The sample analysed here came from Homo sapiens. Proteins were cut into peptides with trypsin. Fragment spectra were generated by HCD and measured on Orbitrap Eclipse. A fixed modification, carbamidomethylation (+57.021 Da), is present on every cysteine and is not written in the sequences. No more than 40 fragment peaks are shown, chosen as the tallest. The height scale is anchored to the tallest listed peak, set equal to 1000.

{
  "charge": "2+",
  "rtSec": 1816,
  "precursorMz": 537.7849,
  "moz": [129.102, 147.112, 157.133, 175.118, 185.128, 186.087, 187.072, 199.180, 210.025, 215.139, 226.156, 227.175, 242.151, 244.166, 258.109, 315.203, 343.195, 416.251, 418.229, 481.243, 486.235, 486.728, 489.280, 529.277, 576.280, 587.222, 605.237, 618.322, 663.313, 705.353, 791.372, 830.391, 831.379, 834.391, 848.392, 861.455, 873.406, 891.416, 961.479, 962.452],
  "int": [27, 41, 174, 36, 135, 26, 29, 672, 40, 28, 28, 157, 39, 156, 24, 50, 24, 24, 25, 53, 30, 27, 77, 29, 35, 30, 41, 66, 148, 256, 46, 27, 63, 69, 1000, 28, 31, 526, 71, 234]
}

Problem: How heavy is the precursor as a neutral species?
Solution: 1073.555 Da, i.e. (m/z − 1.00728) × 2.

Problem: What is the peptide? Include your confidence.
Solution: LIGQSCTAPK (firm)

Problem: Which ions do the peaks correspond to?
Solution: 147.112 y1; 244.166 y2; 315.203 y3; 416.251 y4; 576.280 y5; 663.313 y6; 791.372 y7; 848.392 y8; 961.479 y9; 481.243 y9(2+); 227.175 b2; 129.102 y1-H2O; 226.156 y2-H2O; 199.180 a2; 186.087 internal GQ

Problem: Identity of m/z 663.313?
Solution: It is y6 at m/z 663.313: the last 6 residues (SCTAPK), charge 1+.

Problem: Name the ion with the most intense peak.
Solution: At m/z 848.392: y8, corresponding to the last 8 residues (GQSCTAPK), charge 1+.

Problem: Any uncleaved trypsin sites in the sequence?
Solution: None.